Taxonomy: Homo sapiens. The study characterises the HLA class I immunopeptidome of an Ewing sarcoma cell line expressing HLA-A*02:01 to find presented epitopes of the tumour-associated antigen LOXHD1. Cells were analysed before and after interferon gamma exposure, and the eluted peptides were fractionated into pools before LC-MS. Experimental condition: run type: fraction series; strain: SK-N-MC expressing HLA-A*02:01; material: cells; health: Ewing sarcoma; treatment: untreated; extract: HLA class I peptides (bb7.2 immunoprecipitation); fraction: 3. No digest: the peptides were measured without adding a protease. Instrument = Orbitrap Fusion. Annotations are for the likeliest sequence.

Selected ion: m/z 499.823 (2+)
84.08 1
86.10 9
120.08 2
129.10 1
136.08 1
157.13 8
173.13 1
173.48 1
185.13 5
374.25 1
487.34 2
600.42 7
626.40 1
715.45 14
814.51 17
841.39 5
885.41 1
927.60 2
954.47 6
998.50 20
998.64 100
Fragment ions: immonium K-17 (84.08) | immonium L/I (86.10) | a2 (157.13) | b2 (185.13) | y3 (374.25) | y4 (487.34) | y5 (600.42) | y6 (715.45) | y7 (814.51) | y8 (927.60) | parent (998.64)
Match: ALVDLIRKA (prob. 99%)
PTMs: none
Share of listed intensity explained: 81%
Cleavages seen: 6 of 8
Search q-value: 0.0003
Species: Homo sapiens
Order not fixed by the main ion series: R7-A9